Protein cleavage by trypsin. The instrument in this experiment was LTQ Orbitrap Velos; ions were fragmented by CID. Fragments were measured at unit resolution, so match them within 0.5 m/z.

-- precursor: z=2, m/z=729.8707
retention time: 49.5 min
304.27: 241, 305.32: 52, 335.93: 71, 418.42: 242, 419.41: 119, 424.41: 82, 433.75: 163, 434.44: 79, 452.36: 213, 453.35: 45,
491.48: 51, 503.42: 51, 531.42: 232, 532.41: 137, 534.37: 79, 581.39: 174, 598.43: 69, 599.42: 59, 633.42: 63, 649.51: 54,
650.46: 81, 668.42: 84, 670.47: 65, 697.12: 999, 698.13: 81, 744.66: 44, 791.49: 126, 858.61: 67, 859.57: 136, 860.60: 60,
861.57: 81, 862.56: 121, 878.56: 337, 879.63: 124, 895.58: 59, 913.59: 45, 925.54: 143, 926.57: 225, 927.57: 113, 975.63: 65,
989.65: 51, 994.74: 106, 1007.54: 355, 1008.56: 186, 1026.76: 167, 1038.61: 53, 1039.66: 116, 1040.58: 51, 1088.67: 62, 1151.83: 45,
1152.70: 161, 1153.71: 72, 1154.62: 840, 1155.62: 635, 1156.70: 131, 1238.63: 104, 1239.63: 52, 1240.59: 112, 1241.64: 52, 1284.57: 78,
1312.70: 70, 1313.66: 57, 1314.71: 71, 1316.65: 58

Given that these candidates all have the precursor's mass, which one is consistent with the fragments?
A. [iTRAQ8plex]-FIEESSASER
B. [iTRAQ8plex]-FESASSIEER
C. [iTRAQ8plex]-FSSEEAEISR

Answer: B

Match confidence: 99%
Peak annotations: 304.27 -> y2, 424.41 -> a1, 452.36 -> b1, 453.35 -> b1 13C, 581.39 -> b2, 633.42 -> y5, 650.46 -> b3-H2O, 668.42 -> b3, 791.49 -> y7, 861.57 -> y8-NH3, 878.56 -> y8, 879.63 -> y8 13C, 895.58 -> b6-H2O, 913.59 -> b6, 989.65 -> y9-H2O, 1007.54 -> y9, 1008.56 -> y9 13C, 1026.76 -> b7, 1284.57 -> b9